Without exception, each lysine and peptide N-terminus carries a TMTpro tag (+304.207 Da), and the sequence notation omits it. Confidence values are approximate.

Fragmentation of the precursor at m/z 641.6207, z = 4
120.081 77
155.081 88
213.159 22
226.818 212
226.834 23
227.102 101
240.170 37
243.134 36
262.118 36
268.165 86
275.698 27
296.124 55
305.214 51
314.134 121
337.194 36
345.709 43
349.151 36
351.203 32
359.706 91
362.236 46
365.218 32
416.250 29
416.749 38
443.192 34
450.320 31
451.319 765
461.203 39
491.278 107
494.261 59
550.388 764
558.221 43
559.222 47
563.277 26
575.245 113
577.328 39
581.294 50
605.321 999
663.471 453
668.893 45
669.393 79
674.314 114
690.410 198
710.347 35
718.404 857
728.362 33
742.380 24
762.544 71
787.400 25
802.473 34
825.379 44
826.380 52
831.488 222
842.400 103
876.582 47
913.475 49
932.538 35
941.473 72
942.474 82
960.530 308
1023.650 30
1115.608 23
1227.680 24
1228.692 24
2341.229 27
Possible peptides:
* GENILEPGLPESFNVLVK [99%]
Mods: only the fixed ones
Theoretical neutral mass: 2562.4554 Da
Share of listed intensity explained: 82%
Bond coverage: 13 of 17
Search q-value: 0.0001
Protein match: DNA-directed RNA polymerase subunit beta (rpoB, Q6MJ09)
Neutral mass: 2562.454 Da
Ion assignments: 120.081 (immonium F); 155.081 (PG internal); 213.159 (VL internal); 227.102 (EP internal); 243.134 (LE internal); 262.118 (FN internal); 268.165 (PGL internal); 275.698 (y2²⁺); 296.124 (PES-H2O internal); 305.214 (cleaved tag); 314.134 (PES internal); 349.151 (SFN internal); 362.236 (b1); 365.218 (PGLP internal); 451.319 (y1); 461.203 (PESF internal); 491.278 (b2); 494.261 (PGLPE internal); 550.388 (y2); 575.245 (PESFN internal); 577.328 (a3); 581.294 (PGLPES internal); 605.321 (b3); 663.471 (y3); 668.893 (y9²⁺); 674.314 (PESFNV internal); 690.410 (a4); 718.404 (b4); 762.544 (y4); 802.473 (y12²⁺); 831.488 (b5); 876.582 (y5); 932.538 (a6); 960.530 (b6); 1023.650 (y6); 1227.680 (b9); 1228.692 (b9 isotope)

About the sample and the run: The sample was taken from Bdellovibrio bacteriovorus HD100. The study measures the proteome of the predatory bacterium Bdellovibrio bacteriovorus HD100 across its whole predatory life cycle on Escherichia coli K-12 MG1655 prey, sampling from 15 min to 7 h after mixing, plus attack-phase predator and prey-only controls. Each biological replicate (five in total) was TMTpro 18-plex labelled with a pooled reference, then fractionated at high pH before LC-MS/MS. Recorded for this sample: strain: HD100 and K-12 MG1655; material: cell pellet; genotype: wild type; medium: Ca/HEPES buffer. Cleaved with trypsin. MS used: Orbitrap Fusion Lumos.